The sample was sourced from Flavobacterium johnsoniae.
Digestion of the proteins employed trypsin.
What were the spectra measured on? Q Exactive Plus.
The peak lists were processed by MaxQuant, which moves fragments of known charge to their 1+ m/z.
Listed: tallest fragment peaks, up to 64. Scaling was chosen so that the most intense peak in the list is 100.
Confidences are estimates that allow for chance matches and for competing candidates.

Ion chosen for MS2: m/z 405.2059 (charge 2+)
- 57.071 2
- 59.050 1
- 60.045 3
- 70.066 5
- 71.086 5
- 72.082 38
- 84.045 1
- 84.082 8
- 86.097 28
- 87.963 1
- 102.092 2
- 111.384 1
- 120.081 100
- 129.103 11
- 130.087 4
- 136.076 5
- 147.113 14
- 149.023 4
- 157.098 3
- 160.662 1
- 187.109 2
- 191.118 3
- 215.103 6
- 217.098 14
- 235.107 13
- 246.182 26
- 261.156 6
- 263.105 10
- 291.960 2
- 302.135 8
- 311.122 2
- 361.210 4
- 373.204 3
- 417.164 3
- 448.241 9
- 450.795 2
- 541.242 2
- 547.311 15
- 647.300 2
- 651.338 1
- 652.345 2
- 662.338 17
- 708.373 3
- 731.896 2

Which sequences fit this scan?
{"FDVSDVK": "99%"}

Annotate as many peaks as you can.
Imm-F = 120.081 | Imm-V = 72.082 | y2+ = 246.182 | y6+ = 662.338 | y5+ = 547.311 | y1+ = 147.113 | a2+ = 235.107 | y1-H2O+ = 129.103 | b2+ = 263.105 | y4+ = 448.241 | Imm-K-NH3 = 84.082 | internal-DVS = 302.135 | internal-DV = 215.103 | y1-NH3+ = 130.087 | y3+ = 361.210 | internal-DVSD = 417.164 | Imm-S = 60.045 | internal-VS = 187.109

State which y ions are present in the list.
y1, y2, y3, y4, y5 and y6.

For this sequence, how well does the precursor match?
The calculated m/z comes out at 405.2056, for an error of +0.7 ppm.